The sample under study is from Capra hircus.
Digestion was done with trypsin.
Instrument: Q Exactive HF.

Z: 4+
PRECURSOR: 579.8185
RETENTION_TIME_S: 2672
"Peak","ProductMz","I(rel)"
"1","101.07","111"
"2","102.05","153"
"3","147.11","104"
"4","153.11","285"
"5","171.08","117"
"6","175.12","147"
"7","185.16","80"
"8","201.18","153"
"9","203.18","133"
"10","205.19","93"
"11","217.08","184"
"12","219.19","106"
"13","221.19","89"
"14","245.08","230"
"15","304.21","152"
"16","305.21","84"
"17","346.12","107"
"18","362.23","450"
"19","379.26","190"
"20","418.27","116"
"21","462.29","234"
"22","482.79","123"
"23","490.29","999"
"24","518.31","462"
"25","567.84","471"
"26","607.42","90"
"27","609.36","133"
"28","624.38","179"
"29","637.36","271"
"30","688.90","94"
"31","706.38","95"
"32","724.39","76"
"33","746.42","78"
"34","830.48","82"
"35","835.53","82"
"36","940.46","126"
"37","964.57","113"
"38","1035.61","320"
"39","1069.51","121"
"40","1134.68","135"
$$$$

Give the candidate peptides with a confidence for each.
(itraq8)-GQFSTDELVAEVEK(itraq8)R 0.99

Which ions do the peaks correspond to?
mz,ion
101.07,immonium Q
102.05,immonium E
175.12,y1
217.08,int(TD)
245.08,int(DE)
304.21,y2^2
305.21,tag ion
346.12,int(TDE)
362.23,b1
418.27,y4^2
462.29,a2
482.79,y5^2
490.29,b2
518.31,y6^2
567.84,y7^2
607.42,y2
609.36,a3
624.38,y8^2
637.36,b3
688.90,y9^2
706.38,b4-18
724.39,b4
746.42,y10^2
835.53,y4
940.46,b6
964.57,y5
1035.61,y6
1069.51,b7
1134.68,y7

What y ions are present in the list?
y1, y2, y4, y5, y6, y7, y8, y9 and y10.

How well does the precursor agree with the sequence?
Compared with the calculated m/z (579.8218), the error amounts to -5.8 ppm.

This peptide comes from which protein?
Clathrin heavy chain (CLTC, A0A452G538), residues 838 to 852 (other genes whose proteins hold it: 4).

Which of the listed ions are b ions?
b1, b2, b3, b4, b6 and b7.